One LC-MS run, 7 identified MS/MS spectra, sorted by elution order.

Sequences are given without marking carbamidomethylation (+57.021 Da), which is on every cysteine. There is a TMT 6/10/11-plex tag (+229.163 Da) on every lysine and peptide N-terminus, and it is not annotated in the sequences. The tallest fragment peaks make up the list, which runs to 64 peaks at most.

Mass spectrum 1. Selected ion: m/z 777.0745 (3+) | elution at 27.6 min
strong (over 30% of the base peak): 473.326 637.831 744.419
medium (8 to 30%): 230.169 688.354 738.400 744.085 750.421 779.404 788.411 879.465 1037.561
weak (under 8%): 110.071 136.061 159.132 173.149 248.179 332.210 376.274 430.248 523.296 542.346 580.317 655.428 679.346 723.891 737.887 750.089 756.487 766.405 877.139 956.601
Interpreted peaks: 376.274 (y1 +K) | 473.326 (y2 +P) | 430.248 (b2 +AE) | 523.296 (b5++ +EKE) | 580.317 (b6++ +N) | 637.831 (b7++ +D) | 688.354 (b8++ +T) | 737.887 (b9++ +V) | 788.411 (b10++ +T) | 542.346 (y3-H3PO4) | 655.428 (y4-H3PO4) | 679.346 (b8-H2O++) | 779.404 (b10-H2O++) | 879.465 (b12-H3PO4++) | 744.085 (p-H3PO4+++) | 230.169 (tag ion) | 744.419 (p-H3PO4+++ isotope)
What it could be: {"AEEKENDTVTIS(ph)PK as its M+1 isotope": "near certain"}
Monoisotopic mass: 2327.2230 Da
Order taken from the database: A1-E2, E3-E5, I11-S12

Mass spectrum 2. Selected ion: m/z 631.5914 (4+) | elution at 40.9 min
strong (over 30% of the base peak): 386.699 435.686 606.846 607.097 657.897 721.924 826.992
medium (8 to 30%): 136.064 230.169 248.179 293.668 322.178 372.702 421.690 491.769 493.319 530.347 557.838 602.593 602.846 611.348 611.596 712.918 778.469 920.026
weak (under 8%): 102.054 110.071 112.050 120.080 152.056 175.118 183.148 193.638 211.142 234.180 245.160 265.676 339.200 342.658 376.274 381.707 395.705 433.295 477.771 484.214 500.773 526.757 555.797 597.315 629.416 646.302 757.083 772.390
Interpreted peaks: 376.274 (y1 +K) | 433.295 (y2 +G) | 530.347 (y3 +P) | 265.676 (y3++) | 629.416 (y4 +V) | 493.319 (y7++ +SIR) | 557.838 (y8++ +E) | 657.897 (y10++ +TV) | 721.924 (y11++ +Q) | 778.469 (y12++ +I) | 826.992 (y13++ +P) | 920.026 (y15++ +GE) | 193.638 (b1++ +R) | 342.658 (b3++ +MS(ph)) | 435.686 (b5++ +GE) | 484.214 (b6++ +P) | 712.918 (y11-H2O++) | 293.668 (b3-H3PO4++) | 322.178 (b4-H3PO4++) | 772.390 (b5-H3PO4) | 386.699 (b5-H3PO4++) | 491.769 (b7-H3PO4++) | 555.797 (b8-H3PO4++) | 646.302 (b9-H2O++) | 606.846 (p-H3PO4++++) | 183.148 (PI-CO internal) | 211.142 (PI internal) | 339.200 (PIQ internal) | 102.054 (immonium E) | 230.169 (tag ion) | 607.097 (p-H3PO4++++ isotope)
What it could be: {"RMS(ph)GEPIQTVESIRVPGK as its M+1 isotope": "near certain"}
Monoisotopic mass: 2521.3493 Da
Order taken from the database: M2-S3, G4-E5, T9-V10, S12-R14

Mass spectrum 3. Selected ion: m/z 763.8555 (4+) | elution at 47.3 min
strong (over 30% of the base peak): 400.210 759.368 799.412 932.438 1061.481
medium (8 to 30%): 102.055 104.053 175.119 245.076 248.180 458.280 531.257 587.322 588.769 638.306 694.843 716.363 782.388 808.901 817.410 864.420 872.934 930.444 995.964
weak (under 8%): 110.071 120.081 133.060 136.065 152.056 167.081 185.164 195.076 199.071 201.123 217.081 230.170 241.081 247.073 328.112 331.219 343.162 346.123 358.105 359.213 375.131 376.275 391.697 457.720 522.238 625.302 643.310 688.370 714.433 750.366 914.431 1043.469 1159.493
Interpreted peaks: 175.119 (y1 +R) | 331.219 (y2 +R) | 799.412 (y6) | 400.210 (y6++) | 457.720 (y7++ +D) | 531.257 (y8++ +F) | 588.769 (y9++ +D) | 638.306 (y10++ +V) | 694.843 (y11++ +L) | 759.368 (y12++ +E) | 808.901 (y13++ +V) | 872.934 (y14++ +Q) | 930.444 (y15++ +D) | 995.964 (y16++ +M) | 359.213 (b1 +E) | 458.280 (b2 +V) | 587.322 (b3 +E) | 716.363 (b4 +E) | 817.410 (b5 +T) | 932.438 (b6 +D) | 1061.481 (b7 +E) | 782.388 (y6-NH3) | 391.697 (y6-NH3++) | 750.366 (y12-H2O++) | 864.420 (y14-NH3++) | 1043.469 (b7-H2O) | 688.370 (a4) | 199.071 (TD-H2O internal) | 217.081 (TD internal) | 245.076 (DE internal) | 247.073 (MD internal) | 328.112 (ETD-H2O internal) | 343.162 (DQV internal) | 346.123 (ETD internal) | 375.131 (MDQ internal) | 625.302 (PNQER internal) | 102.055 (immonium E) | 104.053 (immonium M) | 120.081 (immonium F) | 230.170 (tag ion)
What it could be: {"EVEETDEMDQVELVDFDPNQERR as its M+1 isotope": "near certain"}
Monoisotopic mass: 3050.3978 Da
Order taken from the database: P18-E21

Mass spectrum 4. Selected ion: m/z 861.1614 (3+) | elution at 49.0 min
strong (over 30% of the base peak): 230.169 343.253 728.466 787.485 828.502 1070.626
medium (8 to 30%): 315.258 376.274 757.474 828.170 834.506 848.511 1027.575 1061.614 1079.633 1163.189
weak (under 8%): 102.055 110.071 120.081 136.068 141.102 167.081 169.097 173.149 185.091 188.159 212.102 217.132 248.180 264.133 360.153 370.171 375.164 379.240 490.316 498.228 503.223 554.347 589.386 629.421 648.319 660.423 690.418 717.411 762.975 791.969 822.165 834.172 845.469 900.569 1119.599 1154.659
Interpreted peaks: 376.274 (y1 +K) | 490.316 (y2 +N) | 787.485 (y5 +PSI) | 900.569 (y6 +L) | 629.421 (y7++ +K) | 728.466 (y9++ +PT) | 343.253 (b1 +I) | 554.347 (b3 +PN) | 717.411 (b4 +Y) | 845.469 (b5 +Q) | 762.975 (y10-H3PO4++) | 1070.626 (y15-H3PO4++) | 1027.575 (b7-H3PO4) | 791.969 (b10-H3PO4++) | 848.511 (b11-H3PO4++) | 315.258 (a1) | 828.170 (p-H3PO4+++) | 167.081 (PS-H2O internal) | 185.091 (PS internal) | 212.102 (PN internal) | 375.164 (PNY internal) | 503.223 (PNYQ internal) | 230.169 (tag ion) | 828.502 (p-H3PO4+++ isotope)
What it could be: {"IPNYQLS(ph)PTKLPSINK as its M+1 isotope": "near certain"}
Monoisotopic mass: 2579.4697 Da
Order taken from the database: P2-N3, L6-S7, P8-T9, P12-I14

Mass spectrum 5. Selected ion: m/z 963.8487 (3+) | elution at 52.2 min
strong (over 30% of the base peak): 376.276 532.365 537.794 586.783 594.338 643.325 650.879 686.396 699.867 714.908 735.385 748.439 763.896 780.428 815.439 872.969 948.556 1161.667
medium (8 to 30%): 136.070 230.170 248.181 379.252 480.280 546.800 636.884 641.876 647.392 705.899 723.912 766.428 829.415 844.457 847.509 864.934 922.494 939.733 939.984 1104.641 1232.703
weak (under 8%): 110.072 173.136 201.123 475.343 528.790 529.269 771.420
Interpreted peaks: 376.276 (y1 +K) | 475.343 (y2 +V) | 532.365 (y3 +G) | 647.392 (y4 +N(deam)) | 748.439 (y5 +T) | 847.509 (y6 +V) | 948.556 (y7 +T) | 1104.641 (y9 +GV) | 1161.667 (y10 +G) | 1232.703 (y11 +A) | 529.269 (b5++) | 586.783 (b6++ +D) | 643.325 (b7++ +L) | 699.867 (b8++ +L) | 735.385 (b9++ +A) | 763.896 (b10++ +G) | 829.415 (b11++ +M) | 864.934 (b12++ +A) | 379.252 (b3-H3PO4++) | 480.280 (b5-H3PO4++) | 537.794 (b6-H3PO4++) | 594.338 (b7-H3PO4++) | 650.879 (b8-H3PO4++) | 686.396 (b9-H3PO4++) | 714.908 (b10-H3PO4++) | 780.428 (b11-H3PO4++) | 844.457 (b13-H3PO4++) | 872.969 (b14-H3PO4++) | 922.494 (b15-H3PO4++) | 201.123 (VT internal) | 230.170 (tag ion)
What it could be: {"T(ph)KSSDDLLAGMAGGVTVTN(deam)GVK": "very likely"}
Monoisotopic mass: 2888.5175 Da
Order taken from the database: T1-D5, G14-V15

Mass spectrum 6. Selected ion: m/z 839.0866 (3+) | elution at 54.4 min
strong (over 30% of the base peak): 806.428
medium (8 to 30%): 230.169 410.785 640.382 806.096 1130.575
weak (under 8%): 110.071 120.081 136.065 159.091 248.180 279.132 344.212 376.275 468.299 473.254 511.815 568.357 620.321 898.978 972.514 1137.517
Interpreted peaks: 376.275 (y1 +K) | 410.785 (y3++ +KS) | 468.299 (y4++ +D) | 511.815 (y5++ +S) | 568.357 (y6++ +L) | 640.382 (y8++ +GS) | 344.212 (b1 +N) | 473.254 (b2 +E) | 620.321 (b3 +F) | 898.978 (y12-H3PO4++) | 972.514 (y13-H3PO4++) | 1137.517 (b7-H3PO4) | 806.096 (p-H3PO4+++) | 120.081 (immonium F) | 159.091 (immonium W) | 230.169 (tag ion) | 806.428 (p-H3PO4+++ isotope)
What it could be: {"NEFWFS(ph)DGSLSDKSK as its M+1 isotope": "very likely", "NEFWFSDGS(ph)LSDKSK as its M+1 isotope": "long shot"}
Monoisotopic mass: 2513.2448 Da
Order taken from the database: W4-D7, G8-S9, K13-S14

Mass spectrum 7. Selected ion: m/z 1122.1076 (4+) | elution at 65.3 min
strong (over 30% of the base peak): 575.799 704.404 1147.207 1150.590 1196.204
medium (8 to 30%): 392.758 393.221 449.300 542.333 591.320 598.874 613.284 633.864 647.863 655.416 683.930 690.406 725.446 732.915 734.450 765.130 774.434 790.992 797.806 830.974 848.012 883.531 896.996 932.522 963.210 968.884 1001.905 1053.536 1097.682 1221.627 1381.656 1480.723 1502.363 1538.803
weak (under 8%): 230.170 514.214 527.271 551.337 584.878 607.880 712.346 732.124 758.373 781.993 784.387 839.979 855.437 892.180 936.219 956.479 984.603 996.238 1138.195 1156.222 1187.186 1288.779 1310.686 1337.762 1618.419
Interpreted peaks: 393.221 (y3 +FAR) | 855.437 (y7) | 956.479 (y8 +T) | 1053.536 (y9 +P) | 527.271 (y9++) | 1150.590 (y10 +P) | 575.799 (y10++) | 1221.627 (y11 +A) | 1381.656 (y12 +C) | 1480.723 (y13 +V) | 1310.686 (y22++) | 1538.803 (y27++) | 591.320 (b6++) | 647.863 (b7++ +L) | 704.404 (b8++ +I) | 732.915 (b9++ +G) | 839.979 (b11++ +TL) | 896.996 (b12++ +N) | 932.522 (b13++ +A) | 1196.204 (b16++ +AKV) | 797.806 (b16+++) | 1337.762 (b19++ +PAD) | 892.180 (b19+++) | 1001.905 (b22+++ +TEV) | 392.758 (b3-H3PO4++) | 449.300 (b4-H3PO4++) | 542.333 (b6-H3PO4++) | 598.874 (b7-H3PO4++) | 655.416 (b8-H3PO4++) | 683.930 (b9-H3PO4++) | 734.450 (b10-H3PO4++) | 774.434 (b10-H2O++) | 790.992 (b11-H3PO4++) | 830.974 (b11-H2O++) | 848.012 (b12-H3PO4++) | 883.531 (b13-H3PO4++) | 1097.682 (b15-H3PO4++) | 1147.207 (b16-H3PO4++) | 1288.779 (b19-H3PO4++) | 1618.419 (b25-H3PO4++) | 514.214 (PADTE internal) | 613.284 (PADTEV internal) | 230.170 (tag ion)
What it could be: {"KQS(ph)LGELIGTLNAAKVPADTEVVCAPPTAYIDFAR as its M+2 isotope": "near certain"}
Monoisotopic mass: 4482.3842 Da
Order taken from the database: K1-E6, T10-L11, A14-V16, P17-D19, T20-V22, A29-D32, F33-R35

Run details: The material is from Homo sapiens. The study compares two structurally related multi-kinase inhibitors, foretinib and cabozantinib, in lung cancer cells to explain their different anticancer activity. This dataset holds IMAC phosphoproteomics of H1155 cells treated with either drug or DMSO in duplicate, with all six samples combined in one TMT 6-plex pool and split into fractions. Sample conditions: strain: NCI-H1155; material: cells; health: lung cancer cell line; dose: 1 µM; time: 3 h; extract: IMAC phosphopeptide enrichment; tmt channels: DMSO vehicle, foretinib, cabozantinib (duplicates each). Digestion: trypsin. Instrument of acquisition: Q Exactive.